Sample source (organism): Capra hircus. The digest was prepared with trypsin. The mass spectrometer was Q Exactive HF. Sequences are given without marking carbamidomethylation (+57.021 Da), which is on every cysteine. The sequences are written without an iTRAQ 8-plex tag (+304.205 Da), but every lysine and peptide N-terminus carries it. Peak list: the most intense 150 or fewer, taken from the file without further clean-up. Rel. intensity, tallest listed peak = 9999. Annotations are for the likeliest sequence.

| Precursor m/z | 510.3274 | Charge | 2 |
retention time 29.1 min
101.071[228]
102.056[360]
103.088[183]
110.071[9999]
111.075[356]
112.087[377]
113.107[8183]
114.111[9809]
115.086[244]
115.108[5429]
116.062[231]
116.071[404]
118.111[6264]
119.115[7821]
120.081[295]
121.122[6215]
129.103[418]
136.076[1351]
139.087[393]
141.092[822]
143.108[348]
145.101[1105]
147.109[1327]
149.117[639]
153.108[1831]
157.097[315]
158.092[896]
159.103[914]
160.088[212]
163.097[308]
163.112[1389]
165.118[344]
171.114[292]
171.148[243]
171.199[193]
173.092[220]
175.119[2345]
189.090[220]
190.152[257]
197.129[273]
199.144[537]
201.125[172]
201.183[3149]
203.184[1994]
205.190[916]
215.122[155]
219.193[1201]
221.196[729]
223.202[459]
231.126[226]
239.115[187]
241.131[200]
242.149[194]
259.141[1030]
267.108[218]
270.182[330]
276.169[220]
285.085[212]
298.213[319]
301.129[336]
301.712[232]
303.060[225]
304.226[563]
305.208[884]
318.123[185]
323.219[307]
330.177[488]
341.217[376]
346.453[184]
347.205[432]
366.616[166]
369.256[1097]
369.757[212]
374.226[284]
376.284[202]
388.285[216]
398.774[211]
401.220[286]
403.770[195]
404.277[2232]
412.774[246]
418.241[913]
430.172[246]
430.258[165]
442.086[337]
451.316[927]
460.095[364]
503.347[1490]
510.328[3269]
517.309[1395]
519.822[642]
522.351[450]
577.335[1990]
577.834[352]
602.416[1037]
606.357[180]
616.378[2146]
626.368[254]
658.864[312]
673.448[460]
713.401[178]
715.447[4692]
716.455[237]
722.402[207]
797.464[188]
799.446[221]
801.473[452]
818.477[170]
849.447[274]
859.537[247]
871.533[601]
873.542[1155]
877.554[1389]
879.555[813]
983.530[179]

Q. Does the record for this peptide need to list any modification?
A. No, there is none to report.

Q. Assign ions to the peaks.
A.
175.119: y(1) +R
276.169: y(2) +T
347.205: y(3) +A
418.241: y(4) +A
517.309: y(5) +V
616.378: y(6) +V
404.277: b(1) +V
503.347: b(2) +V
602.416: b(3) +V
673.448: b(4) +A
158.092: y(1)-NH3
259.141: y(2)-NH3
330.177: y(3)-NH3
401.220: y(4)-NH3
376.284: a(1)
510.328: precursor^2
242.149: internal VAA
270.182: internal VVA
341.217: internal VVAA
112.087: R-NH3 immonium
113.107: reporter ion
114.111: reporter ion
115.108: reporter ion
118.111: reporter ion
119.115: reporter ion
121.122: reporter ion

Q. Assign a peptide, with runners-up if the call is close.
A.
- VVVAATR 99%

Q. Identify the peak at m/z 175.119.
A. m/z 175.119 represents y(1), namely the last residue (R), charge 1+.